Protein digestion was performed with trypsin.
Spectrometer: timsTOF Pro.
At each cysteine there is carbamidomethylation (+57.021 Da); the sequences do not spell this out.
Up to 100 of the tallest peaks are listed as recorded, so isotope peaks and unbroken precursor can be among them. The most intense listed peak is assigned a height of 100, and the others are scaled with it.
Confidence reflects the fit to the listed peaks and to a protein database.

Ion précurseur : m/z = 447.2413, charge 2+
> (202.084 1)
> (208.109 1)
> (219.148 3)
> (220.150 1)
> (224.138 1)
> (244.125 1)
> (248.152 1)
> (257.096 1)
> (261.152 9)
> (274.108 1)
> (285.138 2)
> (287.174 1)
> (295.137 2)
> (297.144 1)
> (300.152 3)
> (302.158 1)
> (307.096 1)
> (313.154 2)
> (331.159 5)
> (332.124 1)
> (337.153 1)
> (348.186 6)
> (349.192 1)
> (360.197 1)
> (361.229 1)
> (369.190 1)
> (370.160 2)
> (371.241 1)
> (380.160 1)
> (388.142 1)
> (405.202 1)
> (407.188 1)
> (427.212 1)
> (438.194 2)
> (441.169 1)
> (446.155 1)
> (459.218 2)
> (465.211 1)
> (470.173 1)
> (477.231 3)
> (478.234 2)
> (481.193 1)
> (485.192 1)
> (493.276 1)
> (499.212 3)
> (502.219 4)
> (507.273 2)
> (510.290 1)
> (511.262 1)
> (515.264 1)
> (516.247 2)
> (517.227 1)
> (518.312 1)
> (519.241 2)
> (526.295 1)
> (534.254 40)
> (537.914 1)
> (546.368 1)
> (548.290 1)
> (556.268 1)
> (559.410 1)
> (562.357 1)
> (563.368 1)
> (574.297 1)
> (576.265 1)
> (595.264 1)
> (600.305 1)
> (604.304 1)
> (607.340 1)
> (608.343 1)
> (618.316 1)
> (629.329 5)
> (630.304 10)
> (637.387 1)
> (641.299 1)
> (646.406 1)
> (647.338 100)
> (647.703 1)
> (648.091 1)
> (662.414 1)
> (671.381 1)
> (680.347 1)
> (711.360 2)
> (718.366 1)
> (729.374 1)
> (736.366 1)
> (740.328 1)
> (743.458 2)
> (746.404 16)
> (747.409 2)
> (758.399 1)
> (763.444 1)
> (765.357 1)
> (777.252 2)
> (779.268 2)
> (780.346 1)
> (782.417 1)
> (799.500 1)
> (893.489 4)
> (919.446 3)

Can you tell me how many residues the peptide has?
Number of residues: 8.

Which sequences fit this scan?
FVLGESNK
Chance of being right: 99%

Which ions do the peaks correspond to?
[(261.15, "y2+"), (348.19, "y3+"), (477.23, "y4+"), (534.25, "y5+"), (647.34, "y6+"), (746.40, "y7+"), (244.13, "y2-NH3+"), (331.16, "y3-NH3+"), (459.22, "y4-H2O+"), (516.25, "y5-H2O+"), (517.23, "y5-NH3+"), (629.33, "y6-H2O+"), (630.30, "y6-NH3+"), (729.37, "y7-NH3+"), (219.15, "a2+"), (202.08, "internal SN"), (220.15, "a2+ isotope"), (349.19, "y3+ isotope"), (478.23, "y4+ isotope"), (747.41, "y7+ isotope")]

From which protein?
Large ribosomal subunit protein uL4 (rplD, A5FMY0), residues 155 to 162.

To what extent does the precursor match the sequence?
Calculated m/z: 447.2400; error: +2.9 ppm.

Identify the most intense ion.
The signal at m/z 647.338 is annotated y6+: the last 6 residues (LGESNK), charge 1+.